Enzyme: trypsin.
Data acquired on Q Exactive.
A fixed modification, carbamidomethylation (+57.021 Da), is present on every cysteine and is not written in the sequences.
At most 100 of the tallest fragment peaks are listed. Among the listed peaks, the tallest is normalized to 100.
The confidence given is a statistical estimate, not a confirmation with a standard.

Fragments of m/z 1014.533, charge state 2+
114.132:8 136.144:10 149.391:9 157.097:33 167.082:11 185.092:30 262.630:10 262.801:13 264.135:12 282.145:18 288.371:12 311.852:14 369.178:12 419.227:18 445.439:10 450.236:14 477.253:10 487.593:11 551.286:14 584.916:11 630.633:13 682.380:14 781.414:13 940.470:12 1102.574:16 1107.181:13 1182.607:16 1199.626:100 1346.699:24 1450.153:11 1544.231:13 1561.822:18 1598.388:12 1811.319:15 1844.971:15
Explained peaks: 419.227 y4, 1102.574 y10, 1199.626 y11 +P, 1346.699 y12 +F, 185.092 b2 +SP, 282.145 b3 +P, 369.178 b4 +S, 682.380 b7 +VTL, 1182.607 y11-NH3, 167.082 b2-H2O, 264.135 b3-H2O, 450.236 b5-H2O, 551.286 b6-H2O, 157.097 a2
What it could be:
#1 SPPSVTLFPPSKEELSANK | 90%
Bonds covered: 7 of 18
Stretches of unproven order: S1-P2, V5-L7, P10-L15, S16-K19